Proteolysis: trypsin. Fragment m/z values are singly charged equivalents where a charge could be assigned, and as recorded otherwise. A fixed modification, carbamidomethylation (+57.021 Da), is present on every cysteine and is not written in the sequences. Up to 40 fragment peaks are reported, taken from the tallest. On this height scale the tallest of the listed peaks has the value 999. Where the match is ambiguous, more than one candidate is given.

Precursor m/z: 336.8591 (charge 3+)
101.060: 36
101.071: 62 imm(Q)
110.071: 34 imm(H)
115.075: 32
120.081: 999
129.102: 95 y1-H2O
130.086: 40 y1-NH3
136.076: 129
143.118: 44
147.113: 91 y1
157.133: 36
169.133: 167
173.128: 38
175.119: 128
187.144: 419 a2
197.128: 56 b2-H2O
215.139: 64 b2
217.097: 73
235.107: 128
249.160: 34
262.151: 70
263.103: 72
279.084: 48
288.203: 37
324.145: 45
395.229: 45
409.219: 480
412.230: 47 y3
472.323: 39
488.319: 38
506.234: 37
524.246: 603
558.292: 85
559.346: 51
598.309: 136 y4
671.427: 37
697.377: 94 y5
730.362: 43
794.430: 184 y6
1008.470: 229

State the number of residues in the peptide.
A total of 8 residues.

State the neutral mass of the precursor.
1007.555 Da [(m/z − 1.00728) × 3].

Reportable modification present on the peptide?
No, nothing to report.

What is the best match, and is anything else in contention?
1) TLPVWHQK (confidence 99%)

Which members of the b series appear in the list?
b2.

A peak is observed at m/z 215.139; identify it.
The annotation at m/z 215.139 is b2, which stands for the first 2 residues (TL), charge 1+.

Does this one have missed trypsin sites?
No missed cleavages.